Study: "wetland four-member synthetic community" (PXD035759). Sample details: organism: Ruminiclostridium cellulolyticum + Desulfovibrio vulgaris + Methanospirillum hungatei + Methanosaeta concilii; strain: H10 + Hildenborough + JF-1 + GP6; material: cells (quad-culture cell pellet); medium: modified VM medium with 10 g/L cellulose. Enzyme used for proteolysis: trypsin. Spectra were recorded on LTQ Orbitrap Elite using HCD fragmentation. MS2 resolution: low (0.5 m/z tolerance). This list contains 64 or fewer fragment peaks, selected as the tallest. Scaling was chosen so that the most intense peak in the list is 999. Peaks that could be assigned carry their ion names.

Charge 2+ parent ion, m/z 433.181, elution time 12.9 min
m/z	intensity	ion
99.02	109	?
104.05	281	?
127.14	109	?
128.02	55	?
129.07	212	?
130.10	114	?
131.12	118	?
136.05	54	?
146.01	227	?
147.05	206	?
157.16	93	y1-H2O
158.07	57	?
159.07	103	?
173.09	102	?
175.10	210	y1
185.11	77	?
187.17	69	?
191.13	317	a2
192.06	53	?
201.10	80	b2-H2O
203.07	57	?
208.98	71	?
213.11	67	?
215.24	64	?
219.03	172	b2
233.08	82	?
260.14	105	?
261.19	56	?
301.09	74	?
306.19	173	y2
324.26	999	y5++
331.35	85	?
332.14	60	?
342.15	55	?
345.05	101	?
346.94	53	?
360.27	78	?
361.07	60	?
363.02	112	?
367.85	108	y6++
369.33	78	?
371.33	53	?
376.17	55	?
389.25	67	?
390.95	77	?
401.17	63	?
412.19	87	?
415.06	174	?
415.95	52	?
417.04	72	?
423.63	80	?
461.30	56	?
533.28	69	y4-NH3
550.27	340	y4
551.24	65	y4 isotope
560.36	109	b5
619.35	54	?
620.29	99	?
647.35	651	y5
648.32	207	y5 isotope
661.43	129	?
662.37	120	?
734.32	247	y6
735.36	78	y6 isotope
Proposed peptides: {"MSPDEMR": "95%"}
Mods: none; Calculated monoisotopic mass: 864.3470 Da; Backbone bonds with an ion: 5 of 6; Protein match: HTH OST-type domain-containing protein (Ccel_0707, B8I7S9); Observed mass: 864.347 Da